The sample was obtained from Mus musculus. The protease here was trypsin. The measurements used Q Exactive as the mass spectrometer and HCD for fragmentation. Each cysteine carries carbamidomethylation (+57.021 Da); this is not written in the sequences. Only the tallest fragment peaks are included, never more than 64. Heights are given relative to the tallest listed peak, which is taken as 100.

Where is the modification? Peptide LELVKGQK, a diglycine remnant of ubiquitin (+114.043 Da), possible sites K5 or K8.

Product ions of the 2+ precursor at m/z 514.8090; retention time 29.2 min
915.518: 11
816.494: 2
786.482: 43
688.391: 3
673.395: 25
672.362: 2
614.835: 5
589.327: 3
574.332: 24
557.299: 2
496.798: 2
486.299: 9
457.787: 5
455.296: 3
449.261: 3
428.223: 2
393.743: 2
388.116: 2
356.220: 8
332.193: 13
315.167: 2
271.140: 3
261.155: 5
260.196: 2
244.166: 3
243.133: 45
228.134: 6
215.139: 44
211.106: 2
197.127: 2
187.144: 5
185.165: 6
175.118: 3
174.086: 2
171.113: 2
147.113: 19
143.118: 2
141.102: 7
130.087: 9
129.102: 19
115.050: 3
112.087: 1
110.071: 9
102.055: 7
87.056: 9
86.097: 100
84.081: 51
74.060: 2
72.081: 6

It is on K5, making the peptide LELVK(gg)GQK. y1 at 147.113 and y3 at 332.193 will fit K5 but will not fit K8.

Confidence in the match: 99%
Ions assigned:
147.113 → y1
332.193 → y3
574.332 → y4
673.395 → y5
786.482 → y6
393.743 → y6++
915.518 → y7
243.133 → b2
356.220 → b3
129.102 → y1-H2O
130.087 → y1-NH3
315.167 → y3-NH3
557.299 → y4-NH3
449.261 → y7-H2O++
215.139 → a2
428.223 → int. K(gg)GQ
455.296 → int. LVK(gg)
72.081 → imm. V
84.081 → imm. K-NH3
86.097 → imm. L/I
102.055 → imm. E